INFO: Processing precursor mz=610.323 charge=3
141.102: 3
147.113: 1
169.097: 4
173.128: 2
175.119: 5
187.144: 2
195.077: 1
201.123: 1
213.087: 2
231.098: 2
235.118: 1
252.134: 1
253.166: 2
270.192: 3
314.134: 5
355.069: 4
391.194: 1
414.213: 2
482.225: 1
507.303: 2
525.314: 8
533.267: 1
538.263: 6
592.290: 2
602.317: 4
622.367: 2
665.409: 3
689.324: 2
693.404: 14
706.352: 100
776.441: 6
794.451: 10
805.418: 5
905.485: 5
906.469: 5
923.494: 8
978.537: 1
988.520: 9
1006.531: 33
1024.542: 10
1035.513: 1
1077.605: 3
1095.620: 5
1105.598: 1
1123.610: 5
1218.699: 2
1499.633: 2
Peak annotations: {"int. PA-CO": 141.102, "int. PA": 169.097, "int. TV-CO": 173.128, "y_1": 175.119, "int. TV": 201.123, "int. TE-H2O": 213.087, "int. TE": 231.098, "b_2-NH3": 253.166, "b_2": 270.192, "y_3": 391.194, "b_5-H2O": 507.303, "b_5": 525.314, "y_4": 538.263, "b_12-NH3++": 602.317, "b_6": 622.367, "a_7": 665.409, "y_6-NH3": 689.324, "b_7": 693.404, "y_6": 706.352, "b_8-H2O": 776.441, "b_8": 794.451, "y_7": 805.418, "b_9-H2O": 905.485, "y_8": 906.469, "b_9": 923.494, "b_10-H2O": 1006.531, "b_10": 1024.542, "y_9": 1035.513, "a_11": 1095.620, "b_11-H2O": 1105.598, "b_11": 1123.610}
Rank 1: IRPASPATETVPAFSER
Estimated probability: 0.99
PTMs: none | Chemical formula: C80H129N23O26 | Calculated mass: 1827.9479 Da | Matched intensity: 87% | Bond coverage: 11 of 16 | Protein match: Staphylococcal nuclease domain-containing protein 1 (Snd1, Q78PY7) | Peptide ends: one end was not made by the enzyme | Residues whose order the peaks leave open: I1-R2, P3-S5, P12-A13, S15-E16

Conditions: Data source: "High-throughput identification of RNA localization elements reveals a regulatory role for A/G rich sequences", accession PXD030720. Sample: Mus musculus. Sample details: material: RNA pull-down eluate from differentiated neuronal cell lysate; extract: desthiobiotinylated RNA affinity purification. The peptides come from proteins digested with trypsin. Measurements were performed with Q Exactive HF as the instrument. Multiply charged fragments may be listed at their singly charged m/z, since the data were charge-deconvoluted.